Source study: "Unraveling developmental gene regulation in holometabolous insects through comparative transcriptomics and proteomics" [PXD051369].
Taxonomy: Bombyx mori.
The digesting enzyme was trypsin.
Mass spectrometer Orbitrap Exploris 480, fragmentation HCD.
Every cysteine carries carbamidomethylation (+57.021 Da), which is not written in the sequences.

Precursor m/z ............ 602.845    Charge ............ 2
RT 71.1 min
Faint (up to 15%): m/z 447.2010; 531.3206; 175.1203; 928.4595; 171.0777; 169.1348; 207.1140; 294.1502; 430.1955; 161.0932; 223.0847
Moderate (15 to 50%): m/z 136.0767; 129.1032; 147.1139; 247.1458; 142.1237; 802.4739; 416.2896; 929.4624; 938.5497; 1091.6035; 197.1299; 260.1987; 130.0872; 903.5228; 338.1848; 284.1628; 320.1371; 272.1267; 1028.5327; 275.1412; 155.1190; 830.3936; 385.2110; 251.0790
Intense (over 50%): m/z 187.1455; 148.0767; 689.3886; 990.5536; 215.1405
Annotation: 147.1139 -> y(1); 260.1987 -> y(2); 416.2896 -> y(4); 531.3206 -> y(5); 689.3886 -> y(7); 802.4739 -> y(8); 903.5228 -> y(9); 990.5536 -> y(10); 1091.6035 -> y(11); 215.1405 -> b(2); 129.1032 -> y(1)-H2O; 130.0872 -> y(1)-NH3; 197.1299 -> b(2)-H2O; 284.1628 -> b(3)-H2O; 385.2110 -> b(4)-H2O; 187.1455 -> a(2); 272.1267 -> int DGV
Sequence: ITSTLSADGVLK (confident, 99%)
Monoisotopic mass: 1203.6711 Da; Explained intensity: 55%; Backbone bonds with an ion: 9 of 11; Source protein: SHSP domain-containing protein (A0A8R2M8U1); Taxon: Bombyx mori; Order not fixed by the main ion series: S6-A7, G9-V10